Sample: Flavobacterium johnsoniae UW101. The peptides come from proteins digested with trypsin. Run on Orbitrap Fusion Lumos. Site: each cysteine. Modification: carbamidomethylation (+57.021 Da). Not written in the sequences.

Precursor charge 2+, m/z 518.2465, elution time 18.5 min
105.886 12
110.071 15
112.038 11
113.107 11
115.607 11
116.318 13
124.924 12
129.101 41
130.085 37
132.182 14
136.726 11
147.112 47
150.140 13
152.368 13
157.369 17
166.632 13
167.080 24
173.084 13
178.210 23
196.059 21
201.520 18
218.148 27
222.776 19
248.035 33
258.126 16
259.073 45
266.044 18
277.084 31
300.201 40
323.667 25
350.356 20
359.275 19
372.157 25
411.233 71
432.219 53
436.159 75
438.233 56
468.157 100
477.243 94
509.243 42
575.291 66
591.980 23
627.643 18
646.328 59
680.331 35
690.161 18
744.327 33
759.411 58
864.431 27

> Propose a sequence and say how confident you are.
EM[Oxidation]IAHGYAK
ID confidence: confident
Other contenders: n/a

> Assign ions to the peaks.
y5 = 575.291 | y6 = 646.328 | y7 = 759.411 | y4 = 438.233 | y1 = 147.112 | b2-H2O = 259.073 | precursor-H2O 2+ = 509.243 | y1-H2O = 129.101 | y1-NH3 = 130.085 | b2 = 277.084 | y2 = 218.148 | b3-H2O = 372.157 | y6 2+ = 323.667 | imm H = 110.071

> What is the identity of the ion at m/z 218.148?
mz=218.148; ion=y2; description=the last 2 residues (AK), charge 1+

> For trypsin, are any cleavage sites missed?
No.